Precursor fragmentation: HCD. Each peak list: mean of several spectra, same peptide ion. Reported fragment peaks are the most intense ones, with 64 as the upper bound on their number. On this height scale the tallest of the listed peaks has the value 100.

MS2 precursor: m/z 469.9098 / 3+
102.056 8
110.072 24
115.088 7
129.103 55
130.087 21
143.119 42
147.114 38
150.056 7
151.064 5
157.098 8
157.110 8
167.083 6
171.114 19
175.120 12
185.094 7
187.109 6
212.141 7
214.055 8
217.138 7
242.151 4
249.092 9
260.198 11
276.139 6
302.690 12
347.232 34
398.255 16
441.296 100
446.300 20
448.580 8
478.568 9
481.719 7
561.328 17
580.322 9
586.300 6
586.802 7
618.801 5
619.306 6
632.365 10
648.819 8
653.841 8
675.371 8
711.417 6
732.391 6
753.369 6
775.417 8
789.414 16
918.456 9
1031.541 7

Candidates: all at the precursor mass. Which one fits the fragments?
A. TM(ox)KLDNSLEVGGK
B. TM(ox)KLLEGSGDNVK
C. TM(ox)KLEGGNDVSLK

TM(ox)KLEGGNDVSLK, listed as C. Matches (b and y ions) = 6 for A, 9 for B and 14 for C.

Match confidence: 0.99
Peaks accounted for: [(102.056, "Imm-E"), (129.103, "y1-H2O"), (130.087, "y1-NH3"), (147.114, "y1"), (185.094, "b2-CH4SO"), (249.092, "b2"), (260.198, "y2"), (347.232, "y3"), (446.300, "y4"), (448.580, "precursor-CH4SO³⁺"), (481.719, "b9²⁺"), (561.328, "y5"), (580.322, "y11²⁺"), (653.841, "y12²⁺"), (675.371, "y6"), (732.391, "y7"), (789.414, "y8"), (918.456, "y9"), (1031.541, "y10")]